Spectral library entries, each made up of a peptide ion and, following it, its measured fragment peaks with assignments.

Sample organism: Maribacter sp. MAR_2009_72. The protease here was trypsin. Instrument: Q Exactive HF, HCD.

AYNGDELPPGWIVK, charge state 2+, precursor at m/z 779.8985
110.072 : 157
120.081 : 284
129.102 : 259 <y1-H2O>
130.087 : 72 <y1-NH3>
136.076 : 583 <imm Y>
147.113 : 177 <y1>
159.091 : 61 <imm W>
172.073 : 68
173.129 : 56
175.119 : 173
183.150 : 51
187.144 : 52
199.108 : 53
199.181 : 65
200.140 : 58
201.124 : 66
207.113 : 196 <a2>
216.098 : 70
226.120 : 82
235.109 : 120 <b2>
240.135 : 46
244.094 : 62
246.182 : 51 <y2>
249.162 : 52
260.197 : 65
261.159 : 52
270.146 : 76
276.167 : 111
287.098 : 67 <int(NGD)>
315.166 : 60
318.145 : 78
332.194 : 92
336.157 : 60
338.183 : 71
386.682 : 70
416.141 : 51 <int(NGDE)>
445.277 : 84
449.242 : 104
455.198 : 65
544.746 : 122
546.267 : 49
551.299 : 88 <int(PPGWI)>
552.312 : 48
609.307 : 56
650.368 : 73 <int(PPGWIV)>
668.379 : 62
679.360 : 71
691.331 : 51
699.419 : 94 <y6>
723.343 : 61
752.474 : 56
762.377 : 109
772.357 : 287
796.471 : 1000 <y7>
909.550 : 118 <y8>
919.423 : 53
928.442 : 87
928.928 : 59
1038.607 : 64 <y9>
1071.451 : 51
1103.618 : 60
1137.557 : 50
1199.582 : 53
1210.650 : 82 <y11>
Est. probability: 99%

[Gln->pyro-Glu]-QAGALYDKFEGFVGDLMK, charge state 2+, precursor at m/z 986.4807
136.076 : 485 <imm Y>
147.113 : 377 <y1>
159.091 : 166
175.119 : 184
183.112 : 120
183.149 : 171
197.127 : 111
201.124 : 218
211.144 : 140
215.139 : 132
226.118 : 115
228.134 : 146
229.116 : 143
249.158 : 113
278.153 : 315 <y2>
283.141 : 341 <a4>
300.154 : 240
311.135 : 951 <b4>
326.172 : 555
357.175 : 111
383.193 : 126
391.240 : 238 <y3>
396.227 : 295 <a5>
424.219 : 610 <b5>
473.241 : 139
475.222 : 109
496.281 : 149
563.285 : 393 <y5>
587.272 : 154 <b6>
662.358 : 218 <y6>
866.442 : 340 <y8>
870.434 : 160
949.449 : 113
959.453 : 115 <b9-H2O>
969.465 : 125
977.479 : 235 <b9>
995.483 : 348 <y9>
1017.500 : 145
1056.525 : 126
1106.527 : 192 <b10>
1124.532 : 163 <y10-H2O>
1142.553 : 413 <y10>
1163.581 : 128
1171.657 : 360
1172.654 : 779
1173.655 : 1000
1213.568 : 236
1242.661 : 107
1243.691 : 299
1244.690 : 355
1245.674 : 113
1270.644 : 215 <y11>
1271.622 : 195
1343.705 : 116
1344.739 : 303
1345.739 : 544
1382.694 : 111
1385.672 : 299 <y12>
1458.823 : 200
1548.756 : 188 <y13>
1549.739 : 140
1559.876 : 177
1581.739 : 180 <b15>
1582.735 : 218 <b15 M+1>
Est. probability: 99%

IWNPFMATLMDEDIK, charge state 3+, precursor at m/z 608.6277
129.102 : 697 <y1-H2O>
130.065 : 115
130.086 : 275 <y1-NH3>
136.076 : 518
141.102 : 388
143.118 : 132
147.113 : 451 <y1>
157.133 : 150
159.091 : 292 <imm W>
169.134 : 199
171.113 : 115
173.128 : 508
175.120 : 239
185.128 : 176
185.165 : 147
187.144 : 427 <int(TL-CO)>
197.129 : 150 <int(TL-H2O)>
199.180 : 135
201.124 : 318
212.103 : 134 <int(NP)>
213.160 : 136
215.139 : 246 <int(TL)>
217.135 : 302 <int(PF-CO)>
219.149 : 126
227.176 : 107
228.134 : 144
245.077 : 135 <int(DE)>
245.129 : 271 <int(PF)>
247.074 : 125 <int(MD)>
260.197 : 551 <y2>
261.158 : 115
272.176 : 339 <a2>
284.102 : 137
294.182 : 117
298.176 : 155
300.172 : 303 <b2>
301.128 : 106 <int(WN)>
304.098 : 153
315.673 : 123
359.169 : 233 <int(NPF)>
360.103 : 239 <int(DED)>
375.223 : 129 <y3>
376.168 : 146 <int(PFM)>
414.214 : 259 <b3>
447.204 : 107 <int(PFMA)>
491.142 : 304 <int(MDED)>
504.265 : 232 <y4>
511.268 : 172 <b4>
530.243 : 167
604.224 : 104
619.293 : 527 <y5>
631.323 : 107
632.366 : 123
658.329 : 320 <b5>
665.347 : 125
750.332 : 1000 <y6>
789.375 : 137 <b6>
812.402 : 155
860.421 : 105 <b7>
863.415 : 419 <y7>
964.466 : 293 <y8>
1017.490 : 163 <y9-H2O>
1035.504 : 210 <y9>
1166.546 : 153 <y10>
Est. probability: 99%